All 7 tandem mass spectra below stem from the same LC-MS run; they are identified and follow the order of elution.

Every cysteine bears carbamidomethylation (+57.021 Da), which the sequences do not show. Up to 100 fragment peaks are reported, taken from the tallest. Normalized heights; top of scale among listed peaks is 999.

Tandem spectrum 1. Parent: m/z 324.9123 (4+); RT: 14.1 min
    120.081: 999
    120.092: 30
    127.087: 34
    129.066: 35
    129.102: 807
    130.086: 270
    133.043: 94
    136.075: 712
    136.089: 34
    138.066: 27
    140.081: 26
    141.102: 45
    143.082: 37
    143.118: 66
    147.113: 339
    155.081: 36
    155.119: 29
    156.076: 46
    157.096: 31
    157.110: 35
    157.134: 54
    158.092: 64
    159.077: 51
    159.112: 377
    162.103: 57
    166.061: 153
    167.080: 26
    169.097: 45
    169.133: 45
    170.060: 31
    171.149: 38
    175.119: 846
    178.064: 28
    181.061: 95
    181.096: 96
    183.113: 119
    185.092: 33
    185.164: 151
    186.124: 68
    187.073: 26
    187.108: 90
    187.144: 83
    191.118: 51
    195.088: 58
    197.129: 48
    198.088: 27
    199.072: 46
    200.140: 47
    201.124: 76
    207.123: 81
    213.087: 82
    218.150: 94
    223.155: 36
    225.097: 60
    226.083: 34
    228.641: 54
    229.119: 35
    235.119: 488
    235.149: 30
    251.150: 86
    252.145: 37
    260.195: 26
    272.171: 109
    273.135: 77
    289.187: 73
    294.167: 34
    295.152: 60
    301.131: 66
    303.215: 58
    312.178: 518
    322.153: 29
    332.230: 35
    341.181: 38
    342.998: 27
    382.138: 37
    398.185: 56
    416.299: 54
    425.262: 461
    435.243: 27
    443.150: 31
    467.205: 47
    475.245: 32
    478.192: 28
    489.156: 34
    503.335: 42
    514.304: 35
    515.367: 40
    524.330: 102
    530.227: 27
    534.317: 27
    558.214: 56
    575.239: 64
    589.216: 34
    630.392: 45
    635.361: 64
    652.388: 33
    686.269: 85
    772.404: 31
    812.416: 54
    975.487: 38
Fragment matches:
m/z 175.119: y1
m/z 136.075: imm. Y
m/z 312.178: y2
m/z 425.262: y3
m/z 524.330: y4
m/z 133.043: imm. C(cam)
m/z 686.269: internal-PHYCQ
m/z 158.092: y1-NH3
m/z 635.361: y5-NH3
m/z 295.152: y2-NH3
m/z 558.214: internal-PHYC
m/z 398.185: internal-PHY
m/z 812.416: y6
m/z 467.205: b4-H2O
m/z 975.487: y7
m/z 157.110: y1-H2O
m/z 589.216: internal-HYCQ
m/z 294.167: y2-H2O
m/z 652.388: y5
m/z 185.092: b2
m/z 157.096: a2
m/z 322.153: b3
m/z 167.080: b2-H2O
Peptide matches:
1. SPHYCQVIHR: 0.99
PTMs: only the fixed ones; Monoisotopic mass: 1295.6193 Da; Matched intensity: 33%; Measured neutral mass: 1295.620 Da

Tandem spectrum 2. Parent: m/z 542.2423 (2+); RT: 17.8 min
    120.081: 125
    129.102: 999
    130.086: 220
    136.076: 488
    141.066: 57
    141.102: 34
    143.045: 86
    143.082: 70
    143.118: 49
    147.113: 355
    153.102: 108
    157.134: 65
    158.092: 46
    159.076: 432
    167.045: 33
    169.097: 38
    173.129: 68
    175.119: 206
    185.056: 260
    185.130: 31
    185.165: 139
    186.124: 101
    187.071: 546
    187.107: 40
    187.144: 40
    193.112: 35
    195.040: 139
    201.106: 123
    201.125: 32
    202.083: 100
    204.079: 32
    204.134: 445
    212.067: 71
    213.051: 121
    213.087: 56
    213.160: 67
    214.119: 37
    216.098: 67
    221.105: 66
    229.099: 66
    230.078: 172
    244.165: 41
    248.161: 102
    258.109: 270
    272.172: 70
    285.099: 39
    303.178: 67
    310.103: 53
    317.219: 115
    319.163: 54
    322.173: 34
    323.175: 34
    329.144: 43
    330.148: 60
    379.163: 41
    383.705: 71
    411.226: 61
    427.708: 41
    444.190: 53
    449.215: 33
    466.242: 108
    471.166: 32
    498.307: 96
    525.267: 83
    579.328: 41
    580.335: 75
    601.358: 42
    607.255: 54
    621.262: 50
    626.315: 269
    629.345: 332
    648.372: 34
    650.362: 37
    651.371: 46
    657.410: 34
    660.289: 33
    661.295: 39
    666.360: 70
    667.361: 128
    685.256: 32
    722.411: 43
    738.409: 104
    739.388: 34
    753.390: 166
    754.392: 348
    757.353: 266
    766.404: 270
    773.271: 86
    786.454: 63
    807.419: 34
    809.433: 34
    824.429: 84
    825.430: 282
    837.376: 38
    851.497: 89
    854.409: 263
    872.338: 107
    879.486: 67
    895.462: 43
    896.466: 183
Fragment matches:
m/z 129.102: y1-H2O
m/z 136.076: imm. Y
m/z 147.113: y1
m/z 626.315: y5
m/z 757.353: y6
m/z 854.409: y7
m/z 130.086: y1-NH3
m/z 230.078: b2
m/z 213.051: b2-NH3
m/z 248.161: y2
m/z 202.083: a2
m/z 525.267: y4
m/z 212.067: b2-H2O
m/z 411.226: y3
m/z 330.148: internal-PMT
m/z 607.255: internal-PMTNY
m/z 310.103: b3-NH3
m/z 444.190: internal-NPMT
m/z 427.708: y7 2+
m/z 379.163: internal-TNY
m/z 837.376: y7-NH3
Peptide matches:
1. DNPMTNYTK: 0.99
PTMs: none; Monoisotopic mass: 1082.4703 Da; Matched intensity: 33%; Measured neutral mass: 1082.470 Da

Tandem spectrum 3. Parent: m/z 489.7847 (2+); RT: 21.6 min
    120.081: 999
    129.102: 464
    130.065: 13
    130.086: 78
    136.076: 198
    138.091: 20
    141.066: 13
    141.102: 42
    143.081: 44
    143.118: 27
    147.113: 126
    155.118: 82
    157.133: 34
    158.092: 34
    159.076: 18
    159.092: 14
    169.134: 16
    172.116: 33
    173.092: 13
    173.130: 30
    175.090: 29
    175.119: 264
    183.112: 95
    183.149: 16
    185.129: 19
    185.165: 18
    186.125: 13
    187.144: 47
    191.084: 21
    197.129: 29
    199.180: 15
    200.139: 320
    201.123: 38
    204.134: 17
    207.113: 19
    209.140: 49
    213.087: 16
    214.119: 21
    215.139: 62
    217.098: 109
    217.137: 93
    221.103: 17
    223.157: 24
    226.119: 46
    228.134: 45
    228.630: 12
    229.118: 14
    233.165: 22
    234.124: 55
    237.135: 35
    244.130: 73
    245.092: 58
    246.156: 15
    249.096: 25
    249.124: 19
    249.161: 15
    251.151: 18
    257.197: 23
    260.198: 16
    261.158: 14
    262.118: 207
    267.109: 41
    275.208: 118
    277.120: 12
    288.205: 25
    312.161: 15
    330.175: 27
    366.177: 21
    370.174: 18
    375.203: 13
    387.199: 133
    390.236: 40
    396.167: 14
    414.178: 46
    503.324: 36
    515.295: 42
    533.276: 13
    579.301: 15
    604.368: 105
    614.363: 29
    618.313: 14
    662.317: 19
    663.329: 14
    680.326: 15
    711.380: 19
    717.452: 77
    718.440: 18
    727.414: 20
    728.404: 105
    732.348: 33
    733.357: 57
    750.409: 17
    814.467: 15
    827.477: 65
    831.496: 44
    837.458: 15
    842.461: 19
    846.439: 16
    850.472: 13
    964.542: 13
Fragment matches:
m/z 120.081: imm. F
m/z 129.102: y1-H2O
m/z 262.118: b2
m/z 147.113: y1
m/z 275.208: y2
m/z 604.368: y5
m/z 130.086: y1-NH3
m/z 717.452: y6
m/z 245.092: b2-NH3
m/z 234.124: a2
m/z 831.496: y7
m/z 390.236: y3
m/z 503.324: y4
m/z 257.197: y2-H2O
m/z 814.467: y7-NH3
m/z 375.203: b3
Peptide matches:
1. FNITLDKK: 0.99
PTMs: none; Monoisotopic mass: 977.5546 Da; Matched intensity: 43%; Measured neutral mass: 977.555 Da

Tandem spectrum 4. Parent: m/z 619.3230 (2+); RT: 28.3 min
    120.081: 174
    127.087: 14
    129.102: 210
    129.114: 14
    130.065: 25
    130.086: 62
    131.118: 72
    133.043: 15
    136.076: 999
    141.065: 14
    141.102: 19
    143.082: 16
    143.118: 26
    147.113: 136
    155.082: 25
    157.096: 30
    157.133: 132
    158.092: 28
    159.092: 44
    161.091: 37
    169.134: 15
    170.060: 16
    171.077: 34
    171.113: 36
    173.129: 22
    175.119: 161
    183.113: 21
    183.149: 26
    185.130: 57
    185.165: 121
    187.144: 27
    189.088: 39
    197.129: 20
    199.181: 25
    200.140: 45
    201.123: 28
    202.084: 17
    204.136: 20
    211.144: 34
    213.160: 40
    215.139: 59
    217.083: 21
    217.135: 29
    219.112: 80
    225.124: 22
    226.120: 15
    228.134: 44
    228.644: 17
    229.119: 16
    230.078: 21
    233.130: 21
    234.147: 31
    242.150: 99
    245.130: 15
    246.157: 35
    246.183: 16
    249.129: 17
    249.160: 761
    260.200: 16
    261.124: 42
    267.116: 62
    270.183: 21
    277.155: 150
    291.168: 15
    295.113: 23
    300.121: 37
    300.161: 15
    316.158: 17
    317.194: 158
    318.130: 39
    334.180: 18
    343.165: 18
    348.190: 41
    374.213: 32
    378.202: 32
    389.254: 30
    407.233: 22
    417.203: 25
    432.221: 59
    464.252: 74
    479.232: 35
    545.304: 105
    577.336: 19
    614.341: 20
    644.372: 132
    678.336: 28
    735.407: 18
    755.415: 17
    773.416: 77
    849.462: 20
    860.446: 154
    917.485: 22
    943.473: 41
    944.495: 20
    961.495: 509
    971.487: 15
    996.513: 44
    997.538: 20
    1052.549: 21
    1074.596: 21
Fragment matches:
m/z 136.076: imm. Y
m/z 249.160: a2
m/z 961.495: y9
m/z 175.119: y1
m/z 317.194: y3
m/z 860.446: y8
m/z 277.155: b2
m/z 644.372: y6
m/z 185.165: internal-VL-CO
m/z 545.304: y5
m/z 773.416: y7
m/z 215.139: internal-IT
m/z 432.221: y4
m/z 213.160: internal-VL
m/z 318.130: internal-TSE
m/z 189.088: internal-TS
m/z 300.121: internal-TSE-H2O
m/z 161.091: internal-TS-CO
m/z 246.157: y2
m/z 171.077: internal-TS-H2O
m/z 378.202: b3
m/z 158.092: y1-NH3
m/z 201.123: internal-EV-CO
m/z 187.144: internal-IT-CO
m/z 217.083: internal-SE
m/z 197.129: internal-IT-H2O
m/z 143.082: internal-AA
m/z 229.119: internal-EV
m/z 129.114: imm. R
Peptide matches:
1. YITSEVLDAAR: 0.99
PTMs: none; Monoisotopic mass: 1236.6350 Da; Matched intensity: 60%; Measured neutral mass: 1236.631 Da

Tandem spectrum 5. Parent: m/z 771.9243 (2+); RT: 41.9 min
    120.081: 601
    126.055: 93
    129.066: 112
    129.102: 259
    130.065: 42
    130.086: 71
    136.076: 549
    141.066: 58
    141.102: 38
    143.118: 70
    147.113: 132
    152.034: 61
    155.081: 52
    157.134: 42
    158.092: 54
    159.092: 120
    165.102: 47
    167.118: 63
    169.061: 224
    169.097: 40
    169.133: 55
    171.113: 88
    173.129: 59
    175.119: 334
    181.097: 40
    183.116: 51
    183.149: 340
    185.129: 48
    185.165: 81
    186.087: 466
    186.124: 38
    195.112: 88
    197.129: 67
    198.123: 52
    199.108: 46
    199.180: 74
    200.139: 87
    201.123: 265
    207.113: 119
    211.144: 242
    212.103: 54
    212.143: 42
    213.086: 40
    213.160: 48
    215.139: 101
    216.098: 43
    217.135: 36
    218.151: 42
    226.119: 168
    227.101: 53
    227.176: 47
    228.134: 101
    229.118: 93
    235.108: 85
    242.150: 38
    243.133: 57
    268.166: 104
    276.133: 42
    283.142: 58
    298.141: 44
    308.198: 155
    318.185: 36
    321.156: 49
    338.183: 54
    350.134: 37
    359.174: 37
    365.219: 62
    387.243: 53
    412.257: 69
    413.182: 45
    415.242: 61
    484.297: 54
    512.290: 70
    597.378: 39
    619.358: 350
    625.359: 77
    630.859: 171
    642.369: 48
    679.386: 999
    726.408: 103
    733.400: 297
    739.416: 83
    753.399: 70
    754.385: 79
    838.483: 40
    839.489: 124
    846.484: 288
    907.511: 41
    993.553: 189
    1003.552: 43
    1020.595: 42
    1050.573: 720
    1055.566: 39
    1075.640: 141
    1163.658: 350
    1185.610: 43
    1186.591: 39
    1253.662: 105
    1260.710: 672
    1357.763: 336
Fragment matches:
m/z 679.386: y12 2+
m/z 1050.573: y9
m/z 1260.710: y11
m/z 120.081: imm. F
m/z 136.076: imm. Y
m/z 186.087: b2
m/z 1163.658: y10
m/z 619.358: y5
m/z 183.149: internal-PL-CO
m/z 1357.763: y12
m/z 175.119: y1
m/z 733.400: y6
m/z 846.484: y7
m/z 211.144: internal-PL
m/z 169.061: b2-NH3
m/z 993.553: y8
m/z 630.859: y11 2+
m/z 226.119: internal-QP
m/z 308.198: internal-PPL
m/z 268.166: internal-PLG
m/z 228.134: internal-LN
m/z 171.113: internal-LG
m/z 195.112: internal-PP
m/z 200.139: internal-LN-CO
m/z 512.290: internal-PPLGF
m/z 143.118: internal-LG-CO
m/z 167.118: internal-PP-CO
m/z 365.219: internal-PPLG
m/z 283.142: b3
m/z 158.092: a2
m/z 212.103: internal-NP
m/z 338.183: y2
m/z 198.123: internal-QP-CO
m/z 321.156: y2-NH3
m/z 185.129: internal-AL
m/z 157.134: internal-AL-CO
m/z 169.097: internal-PA
m/z 141.102: internal-PA-CO
Peptide matches:
1. GQPPLGFLNPALYR: 0.99
PTMs: none; Monoisotopic mass: 1541.8354 Da; Matched intensity: 67%; Measured neutral mass: 1541.834 Da
Further peaks fit a co-eluting peptide: DLSFDSYMTPTTDLPLGHFR/3 at m/z 771.70, with b2 229.118, y6 726.408, y7 839.489, y9 1055.566, y11 1253.662

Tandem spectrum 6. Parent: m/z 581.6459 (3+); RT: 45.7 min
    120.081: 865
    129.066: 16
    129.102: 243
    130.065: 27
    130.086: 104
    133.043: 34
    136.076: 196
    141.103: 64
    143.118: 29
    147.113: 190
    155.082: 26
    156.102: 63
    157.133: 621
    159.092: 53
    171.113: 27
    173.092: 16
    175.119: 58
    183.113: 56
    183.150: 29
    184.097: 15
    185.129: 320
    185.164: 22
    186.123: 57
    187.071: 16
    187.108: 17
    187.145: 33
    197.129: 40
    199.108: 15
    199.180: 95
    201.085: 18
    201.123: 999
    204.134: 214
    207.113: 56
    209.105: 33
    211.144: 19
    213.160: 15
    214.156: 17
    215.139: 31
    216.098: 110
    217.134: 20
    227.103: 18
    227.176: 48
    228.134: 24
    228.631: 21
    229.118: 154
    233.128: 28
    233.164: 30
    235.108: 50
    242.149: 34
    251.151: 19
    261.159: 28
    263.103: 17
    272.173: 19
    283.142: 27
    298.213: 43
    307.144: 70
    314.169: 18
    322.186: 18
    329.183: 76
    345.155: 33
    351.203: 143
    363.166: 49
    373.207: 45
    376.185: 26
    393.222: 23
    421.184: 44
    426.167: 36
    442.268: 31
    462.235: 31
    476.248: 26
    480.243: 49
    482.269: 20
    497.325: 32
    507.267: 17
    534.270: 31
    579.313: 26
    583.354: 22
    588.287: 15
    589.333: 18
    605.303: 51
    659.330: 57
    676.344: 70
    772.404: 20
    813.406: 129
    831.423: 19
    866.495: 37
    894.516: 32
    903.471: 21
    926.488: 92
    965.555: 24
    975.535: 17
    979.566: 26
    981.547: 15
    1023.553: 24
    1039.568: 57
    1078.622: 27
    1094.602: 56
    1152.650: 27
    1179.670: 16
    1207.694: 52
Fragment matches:
m/z 201.123: a2
m/z 120.081: imm. F
m/z 157.133: internal-AL-CO
m/z 185.129: internal-AL
m/z 129.102: y1-H2O
m/z 147.113: y1
m/z 229.118: b2
m/z 813.406: y7
m/z 216.098: internal-SQ
m/z 130.086: y1-NH3
m/z 199.180: internal-LL-CO
m/z 926.488: y8
m/z 329.183: internal-SQL
m/z 307.144: y2
m/z 676.344: y6
m/z 1039.568: y9
m/z 207.113: internal-FS-CO
m/z 605.303: y5
m/z 235.108: internal-FS
m/z 363.166: internal-FSQ
m/z 227.176: internal-LL
m/z 421.184: y3
m/z 242.149: internal-QL
m/z 133.043: imm. C(cam)
m/z 345.155: internal-FSQ-H2O
m/z 209.105: internal-HA
m/z 442.268: internal-SQLL
m/z 534.270: y4
m/z 233.164: internal-IF-CO
m/z 261.159: internal-IF
m/z 1152.650: y10
m/z 476.248: internal-IFSQ
m/z 376.185: b3
m/z 228.134: internal-LN
m/z 393.222: internal-IHAA
m/z 251.151: internal-IH
m/z 322.186: internal-IHA
m/z 214.156: internal-QL-CO
m/z 588.287: y5-NH3
Peptide matches:
1. DIFSQLLIHAALNCK: 0.99
PTMs: only the fixed ones; Monoisotopic mass: 1741.9185 Da; Matched intensity: 69%; Measured neutral mass: 1741.916 Da

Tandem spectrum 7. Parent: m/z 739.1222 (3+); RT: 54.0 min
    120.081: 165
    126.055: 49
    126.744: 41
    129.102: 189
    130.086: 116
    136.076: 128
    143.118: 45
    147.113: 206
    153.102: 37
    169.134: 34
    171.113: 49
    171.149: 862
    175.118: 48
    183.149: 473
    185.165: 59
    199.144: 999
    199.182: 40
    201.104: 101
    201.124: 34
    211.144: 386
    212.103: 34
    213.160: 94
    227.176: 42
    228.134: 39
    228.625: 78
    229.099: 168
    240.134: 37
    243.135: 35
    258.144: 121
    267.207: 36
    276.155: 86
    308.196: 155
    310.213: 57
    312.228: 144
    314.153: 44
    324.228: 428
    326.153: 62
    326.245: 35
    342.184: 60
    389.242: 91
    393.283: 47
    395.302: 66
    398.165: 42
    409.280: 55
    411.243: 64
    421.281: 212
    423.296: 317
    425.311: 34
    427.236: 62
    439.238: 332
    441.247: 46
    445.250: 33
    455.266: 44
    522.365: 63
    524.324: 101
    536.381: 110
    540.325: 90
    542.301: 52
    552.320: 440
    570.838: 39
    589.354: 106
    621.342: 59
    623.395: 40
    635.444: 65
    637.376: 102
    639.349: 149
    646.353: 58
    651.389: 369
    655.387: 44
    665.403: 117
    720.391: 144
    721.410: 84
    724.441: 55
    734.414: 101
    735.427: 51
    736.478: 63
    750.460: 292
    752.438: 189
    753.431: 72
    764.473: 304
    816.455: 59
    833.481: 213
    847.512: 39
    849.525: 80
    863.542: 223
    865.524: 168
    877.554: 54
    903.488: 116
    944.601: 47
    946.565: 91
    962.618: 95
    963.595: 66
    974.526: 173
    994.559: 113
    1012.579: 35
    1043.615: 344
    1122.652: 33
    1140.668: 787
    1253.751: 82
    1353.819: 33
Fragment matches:
m/z 199.144: b2
m/z 171.149: a2
m/z 1140.668: y10
m/z 183.149: internal-LP-CO
m/z 552.320: internal-PMPIL
m/z 324.228: internal-PIL
m/z 211.144: internal-LP
m/z 651.389: internal-PMPILV
m/z 1043.615: y9
m/z 439.238: internal-LPMP
m/z 423.296: internal-PILV
m/z 750.460: b7
m/z 863.542: b8
m/z 833.481: y7
m/z 421.281: internal-LPPI
m/z 147.113: y1
m/z 129.102: y1-H2O
m/z 229.099: internal-PM
m/z 308.196: internal-LPP
m/z 639.349: internal-PPIIMS
m/z 720.391: y6
m/z 312.228: b3
m/z 258.144: y2-H2O
m/z 130.086: y1-NH3
m/z 536.381: internal-PILVL
m/z 589.354: y5
m/z 637.376: b6
m/z 201.104: internal-PM-CO
m/z 962.618: b9
m/z 213.160: internal-VL
m/z 946.565: y8
m/z 389.242: y3
m/z 540.325: b5
m/z 276.155: y2
m/z 1253.751: y11
m/z 326.153: internal-PMP
m/z 342.184: internal-LPM
m/z 816.455: y7-NH3
m/z 185.165: internal-VL-CO
m/z 310.213: internal-VLP
m/z 409.280: b4
m/z 542.301: internal-PIIMS
m/z 944.601: b9-H2O
m/z 655.387: internal-PIIMSI
m/z 455.266: internal-MPIL
m/z 227.176: internal-IL
m/z 199.182: internal-IL-CO
m/z 570.838: y10 2+
m/z 326.245: internal-ILV
m/z 243.135: internal-LE
m/z 201.124: internal-SI
m/z 1122.652: y10-H2O
m/z 445.250: internal-IIMS
Peptide matches:
1. VVLPMPILVLPPIIMSILEK: 0.99
PTMs: none; Monoisotopic mass: 2214.3499 Da; Matched intensity: 74%; Measured neutral mass: 2214.345 Da

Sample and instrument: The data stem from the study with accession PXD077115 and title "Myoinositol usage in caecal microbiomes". Species: Gallus gallus. Sample conditions: material: enrichment culture cell pellet from caecal digesta; treatment: 13C-labelled myo-inositol, 1 mM; dose: 1 mM; time: 8 hour incubation; medium: anaerobic minimal medium, 39 °C. Digestion enzyme: trypsin. Acquired on Q Exactive HF with HCD.